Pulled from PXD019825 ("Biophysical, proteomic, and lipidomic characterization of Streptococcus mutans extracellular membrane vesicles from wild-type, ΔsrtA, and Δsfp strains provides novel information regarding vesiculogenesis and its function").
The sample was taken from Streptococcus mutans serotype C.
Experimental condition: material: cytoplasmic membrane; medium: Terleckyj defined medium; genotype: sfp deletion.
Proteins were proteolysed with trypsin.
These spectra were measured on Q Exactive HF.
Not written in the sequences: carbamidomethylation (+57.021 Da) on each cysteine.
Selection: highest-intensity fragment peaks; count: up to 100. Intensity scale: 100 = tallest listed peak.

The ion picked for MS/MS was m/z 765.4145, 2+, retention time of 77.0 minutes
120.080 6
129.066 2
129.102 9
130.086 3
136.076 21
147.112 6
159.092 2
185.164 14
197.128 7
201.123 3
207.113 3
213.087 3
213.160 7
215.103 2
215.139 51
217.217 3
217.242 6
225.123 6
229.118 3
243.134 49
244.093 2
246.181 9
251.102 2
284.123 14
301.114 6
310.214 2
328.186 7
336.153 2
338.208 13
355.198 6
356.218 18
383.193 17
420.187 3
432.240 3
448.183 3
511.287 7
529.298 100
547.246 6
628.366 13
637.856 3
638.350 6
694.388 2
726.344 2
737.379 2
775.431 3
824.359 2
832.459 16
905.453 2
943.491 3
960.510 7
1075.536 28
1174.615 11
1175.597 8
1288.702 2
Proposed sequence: EILVDQGFVPGEVK
Conf.: 99%
Other contenders: none in contention
Modified residues: none | Calculated monoisotopic mass: 1528.8137 Da | Error: +0.5 ppm | Cleavages seen: 11 of 13 | Protein: PTS sugar transporter subunit IIB (IGS65_008840, A0AAX1K2C7) | Position in protein: 89-102 | Neutral mass: 1528.814 Da
Explained peaks:
- 529.30: y5
- 215.14: a2
- 243.13: b2
- 1075.54: y10
- 356.22: b3
- 383.19: internal VPGE
- 832.46: y8
- 284.12: internal PGE
- 185.16: internal LV-CO
- 628.37: y6
- 338.21: b3-H2O
- 1174.62: y11
- 246.18: y2
- 129.10: y1-H2O
- 197.13: internal VP
- 213.16: internal LV
- 328.19: internal LVD
- 960.51: y9
- 511.29: y5-H2O
- 120.08: imm F
- 301.11: internal DQG
- 225.12: b2-H2O
- 147.11: y1
- 432.24: y4
- 448.18: internal DQGF
- 943.49: y9-NH3
- 130.09: y1-NH3
- 229.12: internal EV
- 775.43: y7
- 201.12: internal EV-CO
- 244.09: internal DQ
- 215.10: internal VD
- 737.38: b7-H2O